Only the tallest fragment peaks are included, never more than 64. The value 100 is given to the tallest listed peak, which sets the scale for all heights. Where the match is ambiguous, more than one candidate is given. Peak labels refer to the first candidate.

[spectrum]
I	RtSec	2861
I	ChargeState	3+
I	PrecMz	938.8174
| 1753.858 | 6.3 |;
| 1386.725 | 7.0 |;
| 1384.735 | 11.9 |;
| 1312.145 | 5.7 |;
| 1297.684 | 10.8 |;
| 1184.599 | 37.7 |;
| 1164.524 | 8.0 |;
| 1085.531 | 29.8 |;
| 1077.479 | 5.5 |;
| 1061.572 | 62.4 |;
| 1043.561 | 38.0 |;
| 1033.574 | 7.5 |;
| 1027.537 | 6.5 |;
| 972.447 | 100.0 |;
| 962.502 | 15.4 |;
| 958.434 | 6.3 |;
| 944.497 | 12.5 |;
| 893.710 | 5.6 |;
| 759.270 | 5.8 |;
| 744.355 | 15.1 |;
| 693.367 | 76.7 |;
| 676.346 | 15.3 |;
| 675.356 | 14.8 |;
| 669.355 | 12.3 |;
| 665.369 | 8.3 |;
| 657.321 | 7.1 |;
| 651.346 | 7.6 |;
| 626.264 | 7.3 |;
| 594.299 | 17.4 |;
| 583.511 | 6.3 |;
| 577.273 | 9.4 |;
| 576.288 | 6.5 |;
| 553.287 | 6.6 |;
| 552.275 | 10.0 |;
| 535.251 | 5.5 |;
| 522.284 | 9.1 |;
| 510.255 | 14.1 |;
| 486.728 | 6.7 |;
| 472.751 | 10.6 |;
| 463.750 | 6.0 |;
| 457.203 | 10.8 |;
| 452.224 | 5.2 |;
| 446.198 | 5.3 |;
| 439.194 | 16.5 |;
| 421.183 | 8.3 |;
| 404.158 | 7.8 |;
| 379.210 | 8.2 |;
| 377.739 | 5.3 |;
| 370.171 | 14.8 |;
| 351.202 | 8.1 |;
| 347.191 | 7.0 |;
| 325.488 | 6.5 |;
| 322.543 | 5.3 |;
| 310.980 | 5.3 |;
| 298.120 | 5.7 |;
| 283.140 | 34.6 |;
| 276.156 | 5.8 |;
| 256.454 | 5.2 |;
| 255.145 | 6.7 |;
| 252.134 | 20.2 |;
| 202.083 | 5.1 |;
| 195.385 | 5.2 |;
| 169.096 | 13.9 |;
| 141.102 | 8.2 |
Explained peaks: no ion series assigned
Candidate peptides: unassigned
Neutral mass: 2813.430 Da

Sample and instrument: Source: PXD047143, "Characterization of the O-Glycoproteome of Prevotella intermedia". The sample is from Prevotella intermedia ATCC 25611 = DSM 20706. Conditions of this sample: strain: ATCC 25611. Proteolysis was carried out with trypsin. The spectra were recorded on Orbitrap Fusion Lumos.